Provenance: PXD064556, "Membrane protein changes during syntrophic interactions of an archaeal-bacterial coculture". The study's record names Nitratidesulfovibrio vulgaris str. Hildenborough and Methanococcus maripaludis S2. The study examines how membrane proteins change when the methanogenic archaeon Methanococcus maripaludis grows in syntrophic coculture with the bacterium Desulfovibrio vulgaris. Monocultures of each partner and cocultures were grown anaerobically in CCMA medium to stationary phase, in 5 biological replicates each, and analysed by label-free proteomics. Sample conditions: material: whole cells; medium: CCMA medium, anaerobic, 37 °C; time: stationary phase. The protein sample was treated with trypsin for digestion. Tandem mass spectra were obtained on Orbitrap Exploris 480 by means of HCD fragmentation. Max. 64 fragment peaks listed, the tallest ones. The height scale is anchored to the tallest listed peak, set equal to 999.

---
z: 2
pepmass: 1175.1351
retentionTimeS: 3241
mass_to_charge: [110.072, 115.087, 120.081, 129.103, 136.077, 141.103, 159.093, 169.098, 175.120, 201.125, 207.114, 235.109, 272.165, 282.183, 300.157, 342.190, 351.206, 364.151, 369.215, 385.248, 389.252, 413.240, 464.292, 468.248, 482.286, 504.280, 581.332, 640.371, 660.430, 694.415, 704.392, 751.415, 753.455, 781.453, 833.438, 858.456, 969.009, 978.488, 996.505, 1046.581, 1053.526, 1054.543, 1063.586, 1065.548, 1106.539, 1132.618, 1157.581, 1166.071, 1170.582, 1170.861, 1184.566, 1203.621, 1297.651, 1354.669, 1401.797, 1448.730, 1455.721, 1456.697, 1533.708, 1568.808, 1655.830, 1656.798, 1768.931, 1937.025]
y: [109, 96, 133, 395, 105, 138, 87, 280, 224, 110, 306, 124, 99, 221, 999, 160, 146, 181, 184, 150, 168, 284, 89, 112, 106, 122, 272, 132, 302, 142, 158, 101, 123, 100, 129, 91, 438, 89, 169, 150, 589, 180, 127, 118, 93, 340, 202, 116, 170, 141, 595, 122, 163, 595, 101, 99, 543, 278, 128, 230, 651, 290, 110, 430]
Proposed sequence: ADLLPAISLTGLMGYESIDLTR
Conf.: 99%
Mods: none
Mass error: +11.0 ppm
Bond coverage: 16 of 21
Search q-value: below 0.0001
Source protein: RND efflux system, outer membrane protein, NodT family (DVU_0062, Q72G01)
Location: 310-331
Precursor neutral mass: 2348.256 Da
Order taken from the database: A1-L3, P5-A6, S17-I18, L20-T21
Matched peaks: {"175.12": "y1", "389.25": "y3", "504.28": "y4", "704.39": "y6", "833.44": "y7", "996.51": "y8", "1053.53": "y9", "1184.57": "y10", "1297.65": "y11", "1354.67": "y12", "1455.72": "y13", "1568.81": "y14", "1655.83": "y15", "1768.93": "y16", "1937.03": "y18", "969.01": "y18++", "300.16": "b3", "413.24": "b4", "581.33": "b6", "694.42": "b7", "781.45": "b8", "978.49": "y8-H2O", "272.17": "a3", "385.25": "a4", "753.46": "a8", "141.10": "int. PA-CO", "169.10": "int. PA", "201.13": "int. IS", "282.18": "int. LPA", "369.22": "int. PAIS", "136.08": "Y immonium"}